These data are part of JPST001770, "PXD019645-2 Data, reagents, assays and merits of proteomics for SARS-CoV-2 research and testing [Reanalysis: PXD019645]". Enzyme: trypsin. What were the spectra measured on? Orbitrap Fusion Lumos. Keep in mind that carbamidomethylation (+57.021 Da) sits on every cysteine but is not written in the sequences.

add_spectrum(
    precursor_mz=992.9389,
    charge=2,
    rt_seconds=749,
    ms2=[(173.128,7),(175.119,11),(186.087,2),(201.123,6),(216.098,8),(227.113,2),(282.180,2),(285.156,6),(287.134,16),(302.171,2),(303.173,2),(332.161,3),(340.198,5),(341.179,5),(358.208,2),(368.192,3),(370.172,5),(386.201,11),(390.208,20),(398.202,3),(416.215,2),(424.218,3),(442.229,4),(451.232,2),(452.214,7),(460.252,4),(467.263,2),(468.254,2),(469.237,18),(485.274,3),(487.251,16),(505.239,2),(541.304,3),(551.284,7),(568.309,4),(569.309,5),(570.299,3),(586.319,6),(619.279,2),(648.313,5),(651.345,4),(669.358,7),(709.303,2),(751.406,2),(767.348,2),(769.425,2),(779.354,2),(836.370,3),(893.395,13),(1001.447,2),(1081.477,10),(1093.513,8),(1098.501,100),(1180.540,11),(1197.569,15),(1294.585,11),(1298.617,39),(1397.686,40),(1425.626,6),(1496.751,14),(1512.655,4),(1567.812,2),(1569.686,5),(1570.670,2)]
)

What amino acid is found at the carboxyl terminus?
R = arginine.

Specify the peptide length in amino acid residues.
21 residues in total.

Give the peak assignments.
175.119 (y1 +R), 460.252 (y4 +GLD), 648.313 (y6 +GM), 779.354 (y7 +M), 836.370 (y8 +G), 893.395 (y9 +G), 1093.513 (y11 +VT), 1180.540 (y12 +S), 1294.585 (y13 +N), 1425.626 (y14 +M), 1512.655 (y15 +S), 1569.686 (y16 +G), 285.156 (b4), 386.201 (y3-NH3)

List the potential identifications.
1) LGGGMGSMNSVTGGMGMGLDR	99%

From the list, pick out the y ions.
y1, y4, y6, y7, y8, y9, y11, y12, y13, y14, y15 and y16.

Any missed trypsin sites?
It has none.

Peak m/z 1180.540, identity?
Identity of m/z 1180.540: y12 - the last 12 residues (SVTGGMGMGLDR), charge 1+.

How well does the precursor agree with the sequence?
m/z calculated: 992.9390. Resulting error: -0.1 ppm.